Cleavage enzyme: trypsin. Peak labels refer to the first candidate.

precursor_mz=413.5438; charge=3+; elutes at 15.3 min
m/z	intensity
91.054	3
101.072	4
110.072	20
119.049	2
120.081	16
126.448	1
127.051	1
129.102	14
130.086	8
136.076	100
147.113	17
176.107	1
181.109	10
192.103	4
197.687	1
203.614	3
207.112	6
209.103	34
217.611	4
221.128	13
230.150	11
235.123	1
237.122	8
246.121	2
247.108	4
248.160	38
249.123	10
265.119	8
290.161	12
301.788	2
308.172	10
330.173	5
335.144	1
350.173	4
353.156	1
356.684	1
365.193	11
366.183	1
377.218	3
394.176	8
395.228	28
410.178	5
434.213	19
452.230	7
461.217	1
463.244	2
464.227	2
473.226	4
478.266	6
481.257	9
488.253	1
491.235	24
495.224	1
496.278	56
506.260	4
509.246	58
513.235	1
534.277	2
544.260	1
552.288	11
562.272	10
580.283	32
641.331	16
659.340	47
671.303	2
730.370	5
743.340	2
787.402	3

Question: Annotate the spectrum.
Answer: 136.076 [Imm-Y], 509.246 [b6], 496.278 [y4], 659.340 [y5], 248.160 [y2], 209.103 [b2], 580.283 [b7], 395.228 [y3], 491.235 [b6-H2O], 110.072 [Imm-H], 434.213 [b5-H2O], 147.113 [y1], 641.331 [y5-H2O], 120.081 [Imm-F], 129.102 [y1-H2O], 221.128 [internal TF-CO], 290.161 [b3-H2O], 552.288 [a7], 365.193 [b4], 230.150 [y2-H2O], 181.109 [a2], 308.172 [b3], 249.123 [internal TF], 562.272 [b7-H2O], 237.122 [internal YT-CO], 265.119 [internal YT], 130.086 [y1-NH3], 478.266 [y4-H2O], 730.370 [y6], 330.173 [y5++], 217.611 [b5-H2O++], 247.108 [internal YT-H2O], 350.173 [internal TFT], 787.402 [y7], 377.218 [y3-H2O], 743.340 [b8], 246.121 [b6-H2O++], 513.235 [internal YTFT], 356.684 [y6-H2O++]

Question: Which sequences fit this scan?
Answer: HAVGSGAYTFTK [99%]

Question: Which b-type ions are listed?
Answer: b2, b3, b4, b6, b7 and b8.

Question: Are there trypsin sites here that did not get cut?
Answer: No missed cleavages.

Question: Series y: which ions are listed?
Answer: y1, y2, y3, y4, y5, y6 and y7.